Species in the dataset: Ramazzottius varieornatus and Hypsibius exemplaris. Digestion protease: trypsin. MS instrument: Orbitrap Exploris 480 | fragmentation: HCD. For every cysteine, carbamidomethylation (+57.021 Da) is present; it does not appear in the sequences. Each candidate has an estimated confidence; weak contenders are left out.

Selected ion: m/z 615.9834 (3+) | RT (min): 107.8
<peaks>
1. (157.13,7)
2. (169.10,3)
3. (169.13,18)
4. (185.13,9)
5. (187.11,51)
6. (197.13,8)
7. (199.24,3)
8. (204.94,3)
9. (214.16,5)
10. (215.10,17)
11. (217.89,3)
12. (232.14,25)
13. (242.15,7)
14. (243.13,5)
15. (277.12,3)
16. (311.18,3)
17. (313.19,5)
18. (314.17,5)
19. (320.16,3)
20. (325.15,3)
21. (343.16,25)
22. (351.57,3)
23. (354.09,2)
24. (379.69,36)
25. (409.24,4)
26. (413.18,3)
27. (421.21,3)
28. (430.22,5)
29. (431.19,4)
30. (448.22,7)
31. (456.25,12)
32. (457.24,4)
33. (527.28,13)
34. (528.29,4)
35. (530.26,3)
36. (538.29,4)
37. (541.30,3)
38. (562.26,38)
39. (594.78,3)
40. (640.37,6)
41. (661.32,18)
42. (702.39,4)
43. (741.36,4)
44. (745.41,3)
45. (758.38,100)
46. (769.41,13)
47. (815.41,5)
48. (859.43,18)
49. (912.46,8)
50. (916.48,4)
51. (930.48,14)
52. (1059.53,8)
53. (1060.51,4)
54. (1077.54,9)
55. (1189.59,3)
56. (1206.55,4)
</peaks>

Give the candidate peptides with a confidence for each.
DVQLALEFATPVNTDGR (prob. 99%)

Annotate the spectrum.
[(232.14, "y2"), (448.22, "y4"), (562.26, "y5"), (661.32, "y6"), (758.38, "y7"), (379.69, "y7(2+)"), (859.43, "y8"), (430.22, "y8(2+)"), (1077.54, "y10"), (215.10, "b2"), (343.16, "b3"), (456.25, "b4"), (527.28, "b5"), (640.37, "b6"), (769.41, "b7"), (916.48, "b8"), (431.19, "y4-17"), (741.36, "y7-17"), (421.21, "y8-18(2+)"), (912.46, "y9-18"), (1059.53, "y10-18"), (1060.51, "y10-17"), (530.26, "y10-18(2+)"), (594.78, "y11-18(2+)"), (325.15, "b3-18"), (187.11, "a2"), (157.13, "internal LA-28"), (169.13, "internal PV-28"), (185.13, "internal LA"), (197.13, "internal PV"), (214.16, "internal QL-28"), (242.15, "internal QL"), (243.13, "internal LE"), (277.12, "internal EF"), (313.19, "internal QLA"), (314.17, "internal ALE"), (320.16, "internal FAT")]